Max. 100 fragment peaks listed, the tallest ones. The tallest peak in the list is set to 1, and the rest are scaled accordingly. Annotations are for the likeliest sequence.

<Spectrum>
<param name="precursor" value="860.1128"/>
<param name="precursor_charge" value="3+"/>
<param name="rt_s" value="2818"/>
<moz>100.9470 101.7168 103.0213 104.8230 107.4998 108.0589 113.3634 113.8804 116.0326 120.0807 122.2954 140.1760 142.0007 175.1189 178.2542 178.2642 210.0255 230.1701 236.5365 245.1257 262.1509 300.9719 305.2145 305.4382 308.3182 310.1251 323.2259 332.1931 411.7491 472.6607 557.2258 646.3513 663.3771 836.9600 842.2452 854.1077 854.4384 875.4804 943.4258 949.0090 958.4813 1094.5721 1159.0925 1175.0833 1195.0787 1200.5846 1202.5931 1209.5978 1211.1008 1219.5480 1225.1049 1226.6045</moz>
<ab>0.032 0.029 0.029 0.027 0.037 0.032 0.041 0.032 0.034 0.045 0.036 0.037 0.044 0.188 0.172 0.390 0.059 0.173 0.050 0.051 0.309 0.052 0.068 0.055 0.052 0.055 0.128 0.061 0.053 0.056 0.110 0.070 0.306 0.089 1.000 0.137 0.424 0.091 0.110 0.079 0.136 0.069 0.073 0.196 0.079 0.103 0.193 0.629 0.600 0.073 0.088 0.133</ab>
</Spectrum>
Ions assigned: [(175.1189, "y1"), (262.1509, "y2"), (943.4258, "y7"), (1219.5480, "y9"), (958.4813, "y12(2+)"), (663.3771, "b3"), (332.1931, "b3(2+)"), (875.4804, "b9(2+)"), (949.0090, "b10(2+)"), (1094.5721, "b12(2+)"), (1159.0925, "b13(2+)"), (1202.5931, "b14(2+)"), (245.1257, "y2-NH3"), (646.3513, "b3-NH3"), (854.1077, "p-H2O(3+)"), (854.4384, "p-NH3(3+)"), (120.0807, "Imm-F"), (305.2145, "intact tag")]
Sequence: [TMTpro]-RSDK[TMTpro]YTFENFQYESR, very strong
Mods: a TMTpro tag on the N-terminus and a TMTpro tag on K4 | Elemental formula: C103[13C]14H174N26[15N]4O35 | Theoretical neutral mass: 2577.3109 Da | Explained intensity: 34% | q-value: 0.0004 | Taxon: Mus musculus | Precursor neutral mass: 2577.317 Da

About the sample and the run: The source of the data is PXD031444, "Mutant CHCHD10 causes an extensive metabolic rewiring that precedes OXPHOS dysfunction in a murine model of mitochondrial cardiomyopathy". Taxon: Mus musculus. The sample: material: heart. Peptides were generated by digestion with trypsin. The mass spectrometer used was Orbitrap Fusion Lumos, with HCD as the fragmentation method.